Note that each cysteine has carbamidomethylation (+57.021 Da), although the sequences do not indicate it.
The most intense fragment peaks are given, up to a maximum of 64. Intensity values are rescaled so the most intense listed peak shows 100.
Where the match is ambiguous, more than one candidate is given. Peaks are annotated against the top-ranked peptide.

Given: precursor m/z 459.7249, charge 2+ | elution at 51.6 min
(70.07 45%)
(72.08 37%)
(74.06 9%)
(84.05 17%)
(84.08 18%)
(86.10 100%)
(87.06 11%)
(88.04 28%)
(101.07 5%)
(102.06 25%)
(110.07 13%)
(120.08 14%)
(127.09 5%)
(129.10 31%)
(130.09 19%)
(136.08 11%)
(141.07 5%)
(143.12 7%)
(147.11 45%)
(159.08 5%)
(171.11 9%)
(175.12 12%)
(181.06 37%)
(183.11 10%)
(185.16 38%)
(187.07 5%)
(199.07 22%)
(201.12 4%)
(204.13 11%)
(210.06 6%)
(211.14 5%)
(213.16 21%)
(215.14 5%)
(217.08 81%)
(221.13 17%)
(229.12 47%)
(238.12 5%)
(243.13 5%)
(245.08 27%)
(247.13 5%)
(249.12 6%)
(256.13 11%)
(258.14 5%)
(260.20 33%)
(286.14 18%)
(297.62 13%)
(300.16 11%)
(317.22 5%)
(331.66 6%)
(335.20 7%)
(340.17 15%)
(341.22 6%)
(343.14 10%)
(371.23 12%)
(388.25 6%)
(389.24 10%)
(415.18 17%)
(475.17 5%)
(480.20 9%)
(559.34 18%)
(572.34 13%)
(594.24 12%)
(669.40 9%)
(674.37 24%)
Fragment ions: 84.05 [immonium E-H2O]; 84.08 [immonium K-NH3]; 86.10 [immonium L/I]; 88.04 [a1]; 102.06 [immonium E]; 129.10 [y1-H2O]; 130.09 [y1-NH3]; 147.11 [y1]; 217.08 [a2]; 245.08 [b2]; 260.20 [y2]; 286.14 [internal-DGL]; 300.16 [internal-GLE]; 371.23 [y3-H2O]; 389.24 [y3]; 415.18 [internal-EDGL]; 559.34 [y5]; 674.37 [y6]
Proposed peptides:
- DEDGLEIK 98%
Molecular formula: C38H63N9O17; Calculated mass: 917.4342 Da; Error: +1.1 ppm; Bonds covered: 5 of 7; Protein match: peptidylprolyl isomerase (fkb-5, Q95Q60); Protein's organism: Caenorhabditis elegans; Order not fixed by the main ion series: D1-E2, G4-L5

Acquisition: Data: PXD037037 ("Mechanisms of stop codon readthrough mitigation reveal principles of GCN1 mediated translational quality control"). Species in the dataset: Caenorhabditis elegans and Homo sapiens. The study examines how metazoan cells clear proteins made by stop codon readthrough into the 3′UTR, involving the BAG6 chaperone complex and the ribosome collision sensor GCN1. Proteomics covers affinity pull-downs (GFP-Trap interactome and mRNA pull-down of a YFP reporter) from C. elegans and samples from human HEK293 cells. The protease here was trypsin. Spectra were acquired by HCD fragmentation; the instrument was Q Exactive HF.